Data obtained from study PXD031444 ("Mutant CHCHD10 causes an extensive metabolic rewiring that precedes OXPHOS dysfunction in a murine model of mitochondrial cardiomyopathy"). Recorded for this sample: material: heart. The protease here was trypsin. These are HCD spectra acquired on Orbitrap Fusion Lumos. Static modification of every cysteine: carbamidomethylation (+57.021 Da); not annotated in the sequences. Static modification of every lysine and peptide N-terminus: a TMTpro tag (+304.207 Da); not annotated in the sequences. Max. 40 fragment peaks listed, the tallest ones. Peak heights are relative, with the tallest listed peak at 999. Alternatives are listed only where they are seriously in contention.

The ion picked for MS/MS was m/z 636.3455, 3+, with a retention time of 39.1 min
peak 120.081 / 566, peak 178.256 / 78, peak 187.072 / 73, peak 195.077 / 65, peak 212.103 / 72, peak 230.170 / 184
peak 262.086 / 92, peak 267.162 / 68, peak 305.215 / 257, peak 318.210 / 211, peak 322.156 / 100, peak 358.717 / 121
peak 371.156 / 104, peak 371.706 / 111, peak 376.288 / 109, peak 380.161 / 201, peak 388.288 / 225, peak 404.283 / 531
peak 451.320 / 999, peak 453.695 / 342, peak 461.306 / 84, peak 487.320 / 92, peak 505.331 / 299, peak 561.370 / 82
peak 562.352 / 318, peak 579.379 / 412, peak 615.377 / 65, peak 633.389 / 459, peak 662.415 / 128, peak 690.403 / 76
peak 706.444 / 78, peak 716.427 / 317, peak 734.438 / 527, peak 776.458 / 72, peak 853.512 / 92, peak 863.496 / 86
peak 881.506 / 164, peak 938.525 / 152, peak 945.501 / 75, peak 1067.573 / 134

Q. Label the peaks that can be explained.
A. 451.320 y1 +K, 579.379 y2 +Q, 404.283 b1 +V, 505.331 b2 +T, 633.389 b3 +Q, 734.438 b4 +T, 881.506 b5 +F, 938.525 b6 +G, 1067.573 b7 +E, 561.370 y2-18, 562.352 y2-17, 662.415 y3-64, 776.458 y4-64, 487.320 b2-18, 615.377 b3-18, 716.427 b4-18, 863.496 b5-18, 376.288 a1, 706.444 a4, 853.512 a5, 187.072 int(GE), 262.086 int(NM(ox)), 120.081 Imm-F, 305.215 intact tag

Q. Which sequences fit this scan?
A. VTQTFGENM(ox)QK
Match confidence: 99%
Also possible: none

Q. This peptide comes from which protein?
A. Apolipoprotein A-IV (Apoa4, P06728), residues 120 to 130.

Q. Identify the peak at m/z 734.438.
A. The peak at m/z 734.438 is the ion b4, which here means the first 4 residues (VTQT), charge 1+.

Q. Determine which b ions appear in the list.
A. b1, b2, b3, b4, b5, b6 and b7.